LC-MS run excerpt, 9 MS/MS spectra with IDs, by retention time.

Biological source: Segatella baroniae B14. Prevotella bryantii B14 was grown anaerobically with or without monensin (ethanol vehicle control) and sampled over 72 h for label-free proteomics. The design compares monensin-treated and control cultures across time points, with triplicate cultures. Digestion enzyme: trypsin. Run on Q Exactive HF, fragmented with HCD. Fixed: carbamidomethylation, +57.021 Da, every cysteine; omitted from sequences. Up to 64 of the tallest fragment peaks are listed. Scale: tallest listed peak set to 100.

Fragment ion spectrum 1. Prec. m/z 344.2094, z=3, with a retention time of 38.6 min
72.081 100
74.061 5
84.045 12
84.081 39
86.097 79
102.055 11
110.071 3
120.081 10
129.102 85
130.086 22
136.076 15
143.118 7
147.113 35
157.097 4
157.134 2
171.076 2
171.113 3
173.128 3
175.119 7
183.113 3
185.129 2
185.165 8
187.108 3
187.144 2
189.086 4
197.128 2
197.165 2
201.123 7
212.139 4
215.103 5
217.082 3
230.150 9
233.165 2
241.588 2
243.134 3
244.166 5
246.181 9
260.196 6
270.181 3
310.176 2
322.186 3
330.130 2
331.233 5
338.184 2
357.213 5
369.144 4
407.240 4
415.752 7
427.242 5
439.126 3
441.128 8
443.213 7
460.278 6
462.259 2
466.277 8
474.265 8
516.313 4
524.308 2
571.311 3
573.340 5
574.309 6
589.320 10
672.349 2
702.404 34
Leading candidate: VTKIEEALK
How sure: secure, 99%
Modified residues: none
Formula: C46H83N11O15
Calculated mass: 1029.6070 Da
Fragment ions: y1 at 147.11 | y1^2 at 74.06 | y2 at 260.20 | y3 at 331.23 | y4 at 460.28 | y5 at 589.32 | y6 at 702.40 | y7^2 at 415.75 | y8^2 at 466.28 | b2 at 201.12 | y1-H2O at 129.10 | y1-NH3 at 130.09 | y5-H2O at 571.31 | y7-NH3^2 at 407.24 | b2-H2O at 183.11 | a2 at 173.13 | int AL-CO at 157.13 | int AL at 185.13 | int TK-H2O at 212.14 | int TK at 230.15 | int IE at 243.13 | int EEA at 330.13 | int IEEA at 443.21 | immonium V at 72.08 | immonium E-H2O at 84.05 | immonium K-NH3 at 84.08 | immonium L/I at 86.10 | immonium E at 102.06

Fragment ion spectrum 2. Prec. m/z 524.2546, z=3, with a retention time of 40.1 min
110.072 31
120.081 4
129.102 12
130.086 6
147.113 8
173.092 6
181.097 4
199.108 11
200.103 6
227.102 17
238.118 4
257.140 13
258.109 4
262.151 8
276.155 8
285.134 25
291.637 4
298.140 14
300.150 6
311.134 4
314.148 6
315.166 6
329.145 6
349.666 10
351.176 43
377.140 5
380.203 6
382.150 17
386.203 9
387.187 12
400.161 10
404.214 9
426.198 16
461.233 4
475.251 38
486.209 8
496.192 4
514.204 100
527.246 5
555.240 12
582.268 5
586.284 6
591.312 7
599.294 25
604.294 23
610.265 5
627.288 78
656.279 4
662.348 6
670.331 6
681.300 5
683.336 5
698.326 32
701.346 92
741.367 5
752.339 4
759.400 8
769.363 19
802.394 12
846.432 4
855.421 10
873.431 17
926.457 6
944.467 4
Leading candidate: HFDNIAATPEAQEK
How sure: secure, 99%
Modified residues: none
Formula: C68H103N19O24
Calculated mass: 1569.7423 Da
Fragment ions: y1 at 147.11 | y2 at 276.16 | y3 at 404.21 | y4 at 475.25 | y5 at 604.29 | y6 at 701.35 | y6^2 at 351.18 | y7 at 802.39 | y8 at 873.43 | y9 at 944.47 | b2 at 285.13 | b3 at 400.16 | b4 at 514.20 | b5 at 627.29 | b5^2 at 314.15 | b6 at 698.33 | b6^2 at 349.67 | b7 at 769.36 | y1-H2O at 129.10 | y1-NH3 at 130.09 | y3-H2O at 386.20 | y3-NH3 at 387.19 | y5-H2O at 586.28 | y6-H2O at 683.34 | y8-H2O at 855.42 | y9-H2O at 926.46 | b3-H2O at 382.15 | b4-H2O at 496.19 | b5-NH3 at 610.27 | b6-NH3 at 681.30 | b7-NH3 at 752.34 | a2 at 257.14 | a4 at 486.21 | a5 at 599.29 | a6 at 670.33 | a7 at 741.37 | int AT at 173.09 | int TP-H2O at 181.10 | int TP at 199.11 | int AQ at 200.10 | int PE at 227.10 | int QE at 258.11 | int PEA at 298.14 | int EAQ-H2O at 311.13 | int EAQ at 329.15 | int PEAQ at 426.20 | int PEAQE at 555.24 | immonium H at 110.07 | immonium F at 120.08

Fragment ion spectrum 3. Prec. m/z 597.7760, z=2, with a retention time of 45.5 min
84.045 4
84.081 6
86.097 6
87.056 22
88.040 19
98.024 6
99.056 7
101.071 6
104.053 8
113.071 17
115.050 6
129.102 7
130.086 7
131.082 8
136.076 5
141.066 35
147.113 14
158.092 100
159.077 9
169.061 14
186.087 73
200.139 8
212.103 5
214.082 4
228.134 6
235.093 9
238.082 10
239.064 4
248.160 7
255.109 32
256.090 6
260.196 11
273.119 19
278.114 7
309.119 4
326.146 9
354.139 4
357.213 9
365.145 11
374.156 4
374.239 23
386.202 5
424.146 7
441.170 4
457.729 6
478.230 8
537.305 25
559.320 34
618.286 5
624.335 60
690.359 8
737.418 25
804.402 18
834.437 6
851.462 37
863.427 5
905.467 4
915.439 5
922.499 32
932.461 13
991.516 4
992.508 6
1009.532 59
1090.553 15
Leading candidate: MMQNMPTVSR
How sure: probable, 90%
Modified residues: none
Formula: C47H83N15O15S3
Calculated mass: 1193.5355 Da
Fragment ions: y5 at 559.32 | y6 at 690.36 | y7 at 804.40 | y8 at 932.46 | y1-NH3 at 158.09 | y8-NH3 at 915.44 | y8-H2O^2 at 457.73 | a2 at 235.09 | immonium Q-NH3 at 84.05 | immonium N at 87.06 | immonium Q at 101.07 | immonium M at 104.05
Likely interfering peptide: NASANLSYNIK (2+), giving y1 at 147.11 | b2 at 186.09 | y2 at 260.20 | b3 at 273.12 | y3 at 374.24 | y4 at 537.31 | y5 at 624.34 | y6 at 737.42 | y7 at 851.46 | y8 at 922.50 | y9 at 1009.53

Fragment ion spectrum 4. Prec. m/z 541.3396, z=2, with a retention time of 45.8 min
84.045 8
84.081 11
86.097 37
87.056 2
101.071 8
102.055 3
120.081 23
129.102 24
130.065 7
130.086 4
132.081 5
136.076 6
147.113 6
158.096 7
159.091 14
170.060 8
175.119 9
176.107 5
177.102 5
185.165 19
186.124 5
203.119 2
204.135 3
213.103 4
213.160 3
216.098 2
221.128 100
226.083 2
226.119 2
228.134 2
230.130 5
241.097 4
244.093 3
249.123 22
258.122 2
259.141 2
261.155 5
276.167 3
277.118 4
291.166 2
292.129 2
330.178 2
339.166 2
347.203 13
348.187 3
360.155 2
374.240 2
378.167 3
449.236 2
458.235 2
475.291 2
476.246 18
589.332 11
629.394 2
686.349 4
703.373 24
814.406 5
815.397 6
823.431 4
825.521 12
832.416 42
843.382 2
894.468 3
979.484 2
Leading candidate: AGKPVLVLER
How sure: probable, 90%
Modified residues: none
Formula: C49H88N14O13
Calculated mass: 1080.6655 Da
Fragment ions: y1 at 175.12 | y5 at 629.39 | y7 at 825.52 | a2 at 101.07 | immonium E-H2O at 84.05 | immonium K-NH3 at 84.08 | immonium L/I at 86.10 | immonium E at 102.06
Likely interfering peptide: TFENLEATR (2+), giving b2 at 249.12 | y2 at 276.17 | y3 at 347.20 | b3 at 378.17 | y4 at 476.25 | y5 at 589.33 | y6 at 703.37 | y7 at 832.42 | y8 at 979.48

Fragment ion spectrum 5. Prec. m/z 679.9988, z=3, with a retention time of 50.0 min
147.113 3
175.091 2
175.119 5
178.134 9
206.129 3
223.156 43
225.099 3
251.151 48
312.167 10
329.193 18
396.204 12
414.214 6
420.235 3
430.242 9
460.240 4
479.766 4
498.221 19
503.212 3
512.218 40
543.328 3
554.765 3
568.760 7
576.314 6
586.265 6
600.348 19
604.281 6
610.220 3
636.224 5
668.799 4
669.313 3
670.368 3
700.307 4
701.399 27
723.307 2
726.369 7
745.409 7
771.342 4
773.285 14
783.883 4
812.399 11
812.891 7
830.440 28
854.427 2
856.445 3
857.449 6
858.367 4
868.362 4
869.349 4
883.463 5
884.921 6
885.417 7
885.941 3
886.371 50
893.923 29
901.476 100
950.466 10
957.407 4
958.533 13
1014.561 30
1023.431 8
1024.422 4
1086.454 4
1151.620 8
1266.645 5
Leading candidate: HLYGDNADHIAETGLTPGR selected as M+1
How sure: probable, 90%
Modified residues: none
Formula: C87H133N27O30
Calculated mass: 2035.9712 Da
Fragment ions: y1 at 175.12 | y3 at 329.19 | y4 at 430.24 | y5 at 543.33 | y6 at 600.35 | y7 at 701.40 | y8 at 830.44 | y9 at 901.48 | y10 at 1014.56 | y11 at 1151.62 | y11^2 at 576.31 | y12 at 1266.65 | y14^2 at 726.37 | y15^2 at 783.88 | y16^2 at 812.40 | y17^2 at 893.92 | y18^2 at 950.47 | b2 at 251.15 | b3 at 414.21 | b5 at 586.27 | b6 at 700.31 | b7 at 771.34 | b8 at 886.37 | b9 at 1023.43 | b9^2 at 512.22 | b10^2 at 568.76 | b11^2 at 604.28 | b12^2 at 668.80 | y3-NH3 at 312.17 | y9-H2O at 883.46 | y17-H2O^2 at 884.92 | y17-NH3^2 at 885.42 | b3-H2O at 396.20 | b8-H2O at 868.36 | b8-NH3 at 869.35 | b9-H2O^2 at 503.21 | a2 at 223.16

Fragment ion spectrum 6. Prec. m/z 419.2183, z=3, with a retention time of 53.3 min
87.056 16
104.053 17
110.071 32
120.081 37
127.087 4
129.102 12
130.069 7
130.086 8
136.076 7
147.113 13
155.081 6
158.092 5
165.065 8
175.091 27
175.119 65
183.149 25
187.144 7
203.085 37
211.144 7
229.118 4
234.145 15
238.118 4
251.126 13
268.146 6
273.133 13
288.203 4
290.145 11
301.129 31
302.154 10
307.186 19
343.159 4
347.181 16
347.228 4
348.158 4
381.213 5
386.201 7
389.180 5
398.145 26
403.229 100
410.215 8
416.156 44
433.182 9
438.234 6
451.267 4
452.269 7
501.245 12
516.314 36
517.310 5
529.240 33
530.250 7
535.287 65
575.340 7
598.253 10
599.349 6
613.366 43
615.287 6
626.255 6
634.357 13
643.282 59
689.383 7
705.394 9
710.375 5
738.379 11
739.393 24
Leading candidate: HYDINPIIDR
How sure: secure, 99%
Modified residues: none
Formula: C56H86N16O17
Calculated mass: 1254.6357 Da
Fragment ions: y1 at 175.12 | y2 at 290.15 | y3 at 403.23 | y4 at 516.31 | y5 at 613.37 | y5^2 at 307.19 | b2 at 301.13 | b3 at 416.16 | b4 at 529.24 | b5 at 643.28 | y1-NH3 at 158.09 | y3-NH3 at 386.20 | b3-H2O at 398.15 | b5-NH3 at 626.26 | a2 at 273.13 | a4 at 501.25 | a5 at 615.29 | int PI-CO at 183.15 | int PI at 211.14 | int DI at 229.12 | int DIN at 343.16 | immonium N at 87.06 | immonium H at 110.07 | immonium Y at 136.08
Likely interfering peptide: MAVPGFSK (2+), giving y1 at 147.11 | b2 at 203.09 | y2 at 234.15 | b3 at 302.15 | y3 at 381.21 | y4 at 438.23 | y5 at 535.29 | y6 at 634.36 | y7 at 705.39

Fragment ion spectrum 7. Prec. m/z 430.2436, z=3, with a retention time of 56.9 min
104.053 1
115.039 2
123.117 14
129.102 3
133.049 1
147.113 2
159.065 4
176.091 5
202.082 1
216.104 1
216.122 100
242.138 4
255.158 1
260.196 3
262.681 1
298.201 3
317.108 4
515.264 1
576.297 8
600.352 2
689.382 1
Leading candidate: LKINMISNDLK
How sure: probable, 90%
Modified residues: none
Formula: C56H101N15O17S
Calculated mass: 1287.7221 Da
Fragment ions: y1 at 147.11 | y2 at 260.20 | y5 at 576.30 | y6 at 689.38 | b5 at 600.35 | y1-H2O at 129.10 | immonium M at 104.05

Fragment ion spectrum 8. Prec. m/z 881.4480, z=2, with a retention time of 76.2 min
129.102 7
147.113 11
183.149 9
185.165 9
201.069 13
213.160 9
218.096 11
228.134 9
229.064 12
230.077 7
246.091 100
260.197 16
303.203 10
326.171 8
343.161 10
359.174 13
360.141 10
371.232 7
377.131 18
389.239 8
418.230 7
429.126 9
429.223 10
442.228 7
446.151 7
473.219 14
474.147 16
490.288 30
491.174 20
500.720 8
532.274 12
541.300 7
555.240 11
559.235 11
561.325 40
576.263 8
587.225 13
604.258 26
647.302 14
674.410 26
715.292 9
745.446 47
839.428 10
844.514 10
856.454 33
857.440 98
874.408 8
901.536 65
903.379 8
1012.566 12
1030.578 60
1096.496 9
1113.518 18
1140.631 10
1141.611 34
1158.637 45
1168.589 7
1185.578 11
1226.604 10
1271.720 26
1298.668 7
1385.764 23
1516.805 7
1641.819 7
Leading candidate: MNMNLQEGVALATELK
How sure: secure, 99%
Modified residues: none
Formula: C74H128N20O25S2
Calculated mass: 1760.8801 Da
Fragment ions: y1 at 147.11 | y2 at 260.20 | y3 at 389.24 | y4 at 490.29 | y5 at 561.33 | y6 at 674.41 | y7 at 745.45 | y8 at 844.51 | y9 at 901.54 | y10 at 1030.58 | y11 at 1158.64 | y12 at 1271.72 | y13 at 1385.76 | y14 at 1516.81 | b2 at 246.09 | b3 at 377.13 | b4 at 491.17 | b5 at 604.26 | y1-H2O at 129.10 | y3-H2O at 371.23 | y10-H2O at 1012.57 | y11-H2O at 1140.63 | y11-NH3 at 1141.61 | b2-NH3 at 229.06 | b4-NH3 at 474.15 | b6-NH3 at 715.29 | a2 at 218.10 | a5 at 576.26 | int NL at 228.13 | int MNL at 359.17 | int NMNL at 473.22

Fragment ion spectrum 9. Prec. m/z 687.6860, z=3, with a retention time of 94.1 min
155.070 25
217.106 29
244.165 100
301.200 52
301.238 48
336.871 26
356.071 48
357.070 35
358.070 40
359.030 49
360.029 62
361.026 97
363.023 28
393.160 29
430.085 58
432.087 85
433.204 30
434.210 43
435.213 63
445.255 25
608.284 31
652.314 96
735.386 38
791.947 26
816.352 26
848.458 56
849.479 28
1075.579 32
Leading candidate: NNGGGSLSEAVNIINMFVPK
How sure: probable, 90%
Modified residues: none
Formula: C89H145N25O29S
Calculated mass: 2060.0361 Da
Fragment ions: y2 at 244.17 | y6 at 735.39 | y7 at 848.46 | y9 at 1075.58 | b9 at 816.35